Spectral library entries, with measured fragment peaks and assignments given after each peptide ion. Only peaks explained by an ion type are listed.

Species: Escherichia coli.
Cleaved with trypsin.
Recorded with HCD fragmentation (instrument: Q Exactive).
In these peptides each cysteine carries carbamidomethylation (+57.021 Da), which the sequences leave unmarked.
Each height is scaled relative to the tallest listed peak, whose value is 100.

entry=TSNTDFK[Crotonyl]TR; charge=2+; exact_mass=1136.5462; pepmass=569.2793
619.356, 100 (y4); 734.383, 74 (y5)
161.092, 67 (a2); 835.430, 64 (y6)
949.477, 61 (y7); 189.087, 46 (b2)
175.119, 44 (y1); 472.288, 39 (y3)
276.166, 29 (y2); 120.081, 23 (imm F)
932.449, 22 (y7-17); 466.731, 20 (y7-17^2)
171.077, 17 (b2-18); 466.236, 13 (y7-18^2)
1036.508, 13 (y8); 285.122, 11 (b3-18)
158.093, 5 (y1-17)
Certainty: high, 99%

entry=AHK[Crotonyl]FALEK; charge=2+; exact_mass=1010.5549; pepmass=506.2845
209.103, 100 (b2); 803.465, 49 (y6)
405.225, 47 (b3); 147.113, 45 (y1)
129.103, 44 (y1-18); 130.086, 43 (y1-17)
470.767, 41 (y7^2); 415.234, 37 (int K[Crotonyl]FA)
110.072, 36 (imm H); 181.109, 36 (a2)
258.145, 27 (y2-18); 623.328, 26 (b5)
607.345, 23 (y5); 552.293, 23 (b4)
276.155, 19 (y2); 334.187, 13 (int HK[Crotonyl])
460.276, 13 (y4); 389.241, 12 (y3)
102.055, 12 (imm E); 344.197, 11 (int K[Crotonyl]F)
736.410, 10 (b6); 120.081, 9 (imm F)
316.203, 9 (int K[Crotonyl]F-28); 219.113, 3 (int FA)
524.299, 3 (a4); 528.318, 3 (int K[Crotonyl]FAL)
387.213, 2 (b3-18)
Certainty: high, 99%